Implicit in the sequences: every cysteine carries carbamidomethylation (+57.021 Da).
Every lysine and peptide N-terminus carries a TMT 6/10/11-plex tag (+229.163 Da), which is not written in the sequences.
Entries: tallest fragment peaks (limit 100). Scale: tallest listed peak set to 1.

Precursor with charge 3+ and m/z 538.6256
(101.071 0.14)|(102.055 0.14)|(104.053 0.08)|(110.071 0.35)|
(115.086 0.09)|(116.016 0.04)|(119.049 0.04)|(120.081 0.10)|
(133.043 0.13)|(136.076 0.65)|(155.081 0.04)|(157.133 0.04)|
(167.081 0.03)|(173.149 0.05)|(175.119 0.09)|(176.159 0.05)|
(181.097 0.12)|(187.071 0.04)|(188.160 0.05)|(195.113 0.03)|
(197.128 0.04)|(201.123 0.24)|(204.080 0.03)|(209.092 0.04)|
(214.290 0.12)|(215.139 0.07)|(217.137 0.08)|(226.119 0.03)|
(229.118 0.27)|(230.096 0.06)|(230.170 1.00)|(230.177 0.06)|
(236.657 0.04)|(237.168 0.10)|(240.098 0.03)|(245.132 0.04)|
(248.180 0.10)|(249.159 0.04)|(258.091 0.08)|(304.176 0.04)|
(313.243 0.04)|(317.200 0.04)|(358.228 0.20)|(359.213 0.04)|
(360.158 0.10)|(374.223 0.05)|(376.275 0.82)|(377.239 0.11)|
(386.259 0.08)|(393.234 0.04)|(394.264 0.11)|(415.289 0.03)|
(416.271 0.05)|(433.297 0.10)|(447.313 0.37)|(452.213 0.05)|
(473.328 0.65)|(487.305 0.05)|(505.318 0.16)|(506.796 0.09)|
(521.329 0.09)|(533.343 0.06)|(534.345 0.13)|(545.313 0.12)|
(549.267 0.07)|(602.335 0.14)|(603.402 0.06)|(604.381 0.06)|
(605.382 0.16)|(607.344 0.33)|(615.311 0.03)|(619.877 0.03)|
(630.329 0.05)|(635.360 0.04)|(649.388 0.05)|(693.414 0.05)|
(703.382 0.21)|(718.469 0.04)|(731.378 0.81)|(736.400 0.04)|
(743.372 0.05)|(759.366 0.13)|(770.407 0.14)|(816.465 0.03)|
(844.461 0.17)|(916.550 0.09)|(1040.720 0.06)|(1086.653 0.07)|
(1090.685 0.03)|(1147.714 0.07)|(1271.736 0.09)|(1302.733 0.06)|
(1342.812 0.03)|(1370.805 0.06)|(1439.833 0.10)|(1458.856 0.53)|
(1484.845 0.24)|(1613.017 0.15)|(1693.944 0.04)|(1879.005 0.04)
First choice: SVEGEIYCAK (confident)
Elemental formula: C65[13C]8H118N14[15N]2O22S; Precursor mass error: +0.8 ppm; Bonds covered: 9 of 9; Protein match: Protein FAM83A (FAM83A, Q86UY5); Residues: 222-231; Neutral mass: 1612.855 Da; Order not fixed by the main ion series: none
Fragment annotation: cleaved tag at 230.170, y1 at 376.275, b5 at 731.378, immonium Y at 136.076, y2 at 447.313, y3 at 607.344, a5 at 703.382, b6 at 844.461, y4 at 770.407, immonium E at 102.055, b4 at 602.335, immonium C(cam) at 133.043, b3 at 545.313, b2 at 416.271, b1 at 317.200, y3++ at 304.176, a6 at 816.465

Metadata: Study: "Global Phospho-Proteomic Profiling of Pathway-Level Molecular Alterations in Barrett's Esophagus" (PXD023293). Taxonomy: Homo sapiens. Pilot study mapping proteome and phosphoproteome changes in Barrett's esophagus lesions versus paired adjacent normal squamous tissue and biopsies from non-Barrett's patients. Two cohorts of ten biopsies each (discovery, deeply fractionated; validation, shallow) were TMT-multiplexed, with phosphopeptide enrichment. The sample: material: esophageal biopsy; multiplexed: Barrett's esophagus, paired adjacent normal and non-Barrett's control biopsies. The digesting enzyme was trypsin. Acquired on Q Exactive HF-X. These are deconvoluted peaks, so an ion of higher charge, the precursor included, can appear at its 1+ m/z.